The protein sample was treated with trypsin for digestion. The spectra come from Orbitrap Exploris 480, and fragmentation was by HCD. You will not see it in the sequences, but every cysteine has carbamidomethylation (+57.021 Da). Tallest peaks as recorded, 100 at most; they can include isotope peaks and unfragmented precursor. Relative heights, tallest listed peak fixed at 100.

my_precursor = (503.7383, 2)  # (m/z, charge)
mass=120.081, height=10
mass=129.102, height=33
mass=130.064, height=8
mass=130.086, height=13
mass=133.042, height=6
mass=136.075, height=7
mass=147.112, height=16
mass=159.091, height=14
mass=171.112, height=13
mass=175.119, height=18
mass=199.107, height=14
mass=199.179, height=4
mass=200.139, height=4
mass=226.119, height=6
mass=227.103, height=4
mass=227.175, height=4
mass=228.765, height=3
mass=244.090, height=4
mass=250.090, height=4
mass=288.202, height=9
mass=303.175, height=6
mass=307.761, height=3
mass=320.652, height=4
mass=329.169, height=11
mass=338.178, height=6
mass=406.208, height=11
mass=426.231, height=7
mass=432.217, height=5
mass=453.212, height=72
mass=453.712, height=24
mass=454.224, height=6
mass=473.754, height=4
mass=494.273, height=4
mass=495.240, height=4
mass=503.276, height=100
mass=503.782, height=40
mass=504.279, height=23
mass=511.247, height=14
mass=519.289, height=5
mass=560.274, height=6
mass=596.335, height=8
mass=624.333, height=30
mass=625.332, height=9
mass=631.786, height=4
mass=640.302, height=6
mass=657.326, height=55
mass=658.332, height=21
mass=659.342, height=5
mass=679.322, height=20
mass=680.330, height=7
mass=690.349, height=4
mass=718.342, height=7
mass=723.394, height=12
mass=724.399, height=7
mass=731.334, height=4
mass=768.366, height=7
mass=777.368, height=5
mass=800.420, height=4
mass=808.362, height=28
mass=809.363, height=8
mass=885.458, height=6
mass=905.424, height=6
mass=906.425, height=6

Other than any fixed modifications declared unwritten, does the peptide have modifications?
Nope.

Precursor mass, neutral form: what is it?
Neutral mass = 2 × (m/z − 1.00728) = 1005.462 Da.

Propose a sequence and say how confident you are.
TPECICVK - almost certain, 99%

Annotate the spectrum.
m/z 129.10: y(1)-H2O
m/z 130.09: y(1)-NH3
m/z 133.04: C(cam) immonium
m/z 147.11: y(1)
m/z 171.11: a(2)
m/z 199.11: b(2)
m/z 406.21: y(3)
m/z 453.21: y(7)^2
m/z 453.71: y(7)^2 iso1
m/z 519.29: y(4)
m/z 679.32: y(5)
m/z 680.33: y(5) iso1
m/z 808.36: y(6)
m/z 809.36: y(6) iso1
m/z 905.42: y(7)
m/z 906.43: y(7) iso1

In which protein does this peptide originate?
Kinesin-like protein klp-12 (klp-12, G5EGS3), residues 1354 to 1361.

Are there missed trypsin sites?
None.